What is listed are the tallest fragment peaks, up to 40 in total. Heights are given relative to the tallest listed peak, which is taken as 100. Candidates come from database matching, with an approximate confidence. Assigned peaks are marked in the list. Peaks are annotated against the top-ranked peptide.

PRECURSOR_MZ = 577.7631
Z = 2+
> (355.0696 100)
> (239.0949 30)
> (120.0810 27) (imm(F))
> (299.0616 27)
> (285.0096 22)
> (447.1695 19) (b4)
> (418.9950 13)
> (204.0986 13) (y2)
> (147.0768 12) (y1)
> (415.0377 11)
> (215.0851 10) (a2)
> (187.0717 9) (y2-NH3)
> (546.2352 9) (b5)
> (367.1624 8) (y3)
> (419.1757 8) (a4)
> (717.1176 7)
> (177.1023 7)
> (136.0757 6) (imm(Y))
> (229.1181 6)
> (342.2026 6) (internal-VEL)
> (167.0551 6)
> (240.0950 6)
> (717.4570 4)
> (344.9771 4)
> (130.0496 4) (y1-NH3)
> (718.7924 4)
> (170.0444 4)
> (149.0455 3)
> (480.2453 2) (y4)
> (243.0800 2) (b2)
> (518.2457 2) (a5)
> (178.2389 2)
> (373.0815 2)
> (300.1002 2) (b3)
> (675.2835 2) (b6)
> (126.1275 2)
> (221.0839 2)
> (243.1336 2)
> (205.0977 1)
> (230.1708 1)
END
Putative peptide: C(+39.99)VGFVELYGQ - likely, 75% or none of these - long shot, 25%

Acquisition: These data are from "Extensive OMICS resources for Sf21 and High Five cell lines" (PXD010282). Organisms in this study: Spodoptera frugiperda and Trichoplusia ni. Experimental condition: strain: High Five; material: cells; extract: tryptic peptides, high pH reversed-phase prefractionated; method: MaxQuant Andromeda peak list, HCD FTMS. Digestion: trypsin. Where isotope peaks gave a fragment's charge, it was converted to its singly charged m/z.